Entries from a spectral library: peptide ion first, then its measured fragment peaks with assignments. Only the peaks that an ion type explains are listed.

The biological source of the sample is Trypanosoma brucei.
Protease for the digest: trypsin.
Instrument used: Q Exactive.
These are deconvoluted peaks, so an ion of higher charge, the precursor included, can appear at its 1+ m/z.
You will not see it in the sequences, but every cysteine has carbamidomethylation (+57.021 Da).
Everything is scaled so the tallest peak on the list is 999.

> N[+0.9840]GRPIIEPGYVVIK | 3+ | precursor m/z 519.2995
102.055	337	immonium E
129.102	491	y1-H2O
130.087	113	y1-NH3
136.076	209	immonium Y
147.113	243	y1
242.186	151	y2-H2O
260.197	86	y2
318.145	157	int(PGY)
329.156	86	b3
359.266	124	y3
417.215	338	int(PGYV)
458.335	102	y4
511.299	374	a5
516.279	232	int(PGYVV)
539.295	738	b5
624.386	294	a6
652.383	541	b6
678.422	227	y6
753.426	120	a7
775.472	999	y7
781.422	302	b7
878.473	272	b8
Estimated probability: 98%

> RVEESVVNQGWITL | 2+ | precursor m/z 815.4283
101.072	405	immonium Q
102.056	144	immonium E
159.092	739	immonium W
215.139	312	y2-H2O
233.148	223	y2
700.365	255	b6
799.433	335	b7
913.471	152	b8
1041.543	161	b9
1081.531	136	b10-NH3
1098.553	999	b10
1284.630	560	b11
Estimated probability: 90%

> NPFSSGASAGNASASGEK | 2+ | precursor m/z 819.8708
120.081	709	immonium F
129.103	72	y1-H2O
130.086	116	y1-NH3
147.112	74	y1
195.076	122	b2-NH3
212.102	375	b2
217.134	100	int(PF-CO)
245.127	77	int(PF)
332.162	218	int(PFS)
333.176	127	y3
341.161	485	b3-H2O
342.144	480	b3-NH3
359.171	635	b3
420.207	412	y4
429.177	111	b4-NH3
446.201	124	b4
491.247	283	y5
578.281	101	y6
891.418	266	y10
978.452	729	y11
1049.487	162	y12
1106.518	612	y13
1193.529	808	y14
1280.571	999	y15
Estimated probability: 99%

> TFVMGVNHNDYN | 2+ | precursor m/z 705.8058
110.072	111	immonium H
120.081	207	immonium F
133.061	140	y1
136.076	226	immonium Y
221.129	999	a2
249.124	791	b2
252.110	73	int(NH)
348.192	214	b3
662.254	45	y5
776.296	49	y6
915.357	92	y8-NH3
932.390	129	y8
1046.399	86	y9-NH3
1063.429	181	y9
1162.492	59	y10
Estimated probability: 99%

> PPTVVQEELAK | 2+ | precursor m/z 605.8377
101.071	112	immonium Q
102.056	245	immonium E
129.103	565	y1-H2O
130.087	183	y1-NH3
147.113	328	y1
200.140	433	y2-H2O
201.124	118	y2-NH3
218.150	175	y2
717.383	75	y6
751.394	45	b7
816.442	130	y7
880.438	114	b8
915.516	101	y8
1016.560	86	y9
1113.622	262	y10
1210.673	999	prec
Estimated probability: 99%